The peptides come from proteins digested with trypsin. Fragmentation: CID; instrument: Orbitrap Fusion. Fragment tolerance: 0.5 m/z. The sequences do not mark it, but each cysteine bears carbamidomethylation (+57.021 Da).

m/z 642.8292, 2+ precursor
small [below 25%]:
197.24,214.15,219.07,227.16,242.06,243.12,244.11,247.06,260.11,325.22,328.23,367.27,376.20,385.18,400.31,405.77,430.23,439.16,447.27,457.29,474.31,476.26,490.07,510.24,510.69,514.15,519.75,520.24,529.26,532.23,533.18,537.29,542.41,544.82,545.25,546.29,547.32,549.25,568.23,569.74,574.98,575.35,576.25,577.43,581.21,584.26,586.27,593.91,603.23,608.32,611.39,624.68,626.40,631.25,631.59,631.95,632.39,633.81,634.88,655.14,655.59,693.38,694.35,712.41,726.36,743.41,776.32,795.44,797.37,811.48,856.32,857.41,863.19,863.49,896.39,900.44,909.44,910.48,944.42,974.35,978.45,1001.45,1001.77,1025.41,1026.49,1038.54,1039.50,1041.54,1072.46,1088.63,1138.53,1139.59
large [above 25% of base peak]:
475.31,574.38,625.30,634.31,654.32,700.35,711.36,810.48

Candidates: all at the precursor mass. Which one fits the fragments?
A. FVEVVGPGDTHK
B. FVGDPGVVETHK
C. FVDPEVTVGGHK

Candidate A, FVEVVGPGDTHK.

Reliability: 99%
Assignments: 219.07 a2; 247.06 b2; 367.27 y3-H2O; 376.20 b3; 385.18 y3; 447.27 a4; 457.29 b4-H2O; 475.31 b4; 476.26 b4 M+1; 519.75 y10 2+; 546.29 a5; 574.38 b5; 634.31 p-H2O 2+; 654.32 y6; 655.14 y6 M+1; 693.38 y7-H2O; 711.36 y7; 712.41 y7 M+1; 810.48 y8; 811.48 y8 M+1; 900.44 b9; 909.44 y9; 910.48 y9 M+1; 1001.45 b10; 1038.54 y10; 1039.50 y10 M+1; 1138.53 b11